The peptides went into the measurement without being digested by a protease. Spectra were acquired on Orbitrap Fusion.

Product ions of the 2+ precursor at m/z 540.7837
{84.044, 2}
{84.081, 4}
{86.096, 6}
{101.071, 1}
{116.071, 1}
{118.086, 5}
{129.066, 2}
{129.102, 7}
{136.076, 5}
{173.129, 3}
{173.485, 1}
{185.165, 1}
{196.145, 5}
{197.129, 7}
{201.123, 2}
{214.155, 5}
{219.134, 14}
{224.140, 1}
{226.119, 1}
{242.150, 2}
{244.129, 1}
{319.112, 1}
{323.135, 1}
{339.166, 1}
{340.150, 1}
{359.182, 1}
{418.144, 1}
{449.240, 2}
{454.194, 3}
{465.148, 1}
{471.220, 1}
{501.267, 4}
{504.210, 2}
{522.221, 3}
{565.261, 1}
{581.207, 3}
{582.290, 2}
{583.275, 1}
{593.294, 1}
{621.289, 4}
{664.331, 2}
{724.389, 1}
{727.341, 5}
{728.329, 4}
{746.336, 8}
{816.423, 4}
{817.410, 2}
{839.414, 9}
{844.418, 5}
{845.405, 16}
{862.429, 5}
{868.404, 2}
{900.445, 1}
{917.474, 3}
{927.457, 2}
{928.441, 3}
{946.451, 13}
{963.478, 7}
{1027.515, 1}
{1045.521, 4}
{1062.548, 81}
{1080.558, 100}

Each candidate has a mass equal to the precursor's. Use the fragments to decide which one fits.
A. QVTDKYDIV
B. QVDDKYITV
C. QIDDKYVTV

Option C. Matched b and y ions stand at 2 for A, 4 for B and 7 for C.

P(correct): 99%
Annotation: imm. Q-NH3 84.044; imm. K-NH3 84.081; imm. L/I 86.096; a1 101.071; y1 118.086; imm. Y 136.076; y2-H2O 201.123; a2 214.155; y2 219.134; b2-H2O 224.140; b2 242.150; b3-H2O 339.166; b3-NH3 340.150; b4-H2O 454.194; internal DDKY 522.221; b5-H2O 582.290; b5-NH3 583.275; y6 724.389; b6-NH3 746.336; y7 839.414; b7-H2O 844.418; b7-NH3 845.405; b7 862.429; b8-NH3 946.451; b8 963.478; p 1080.558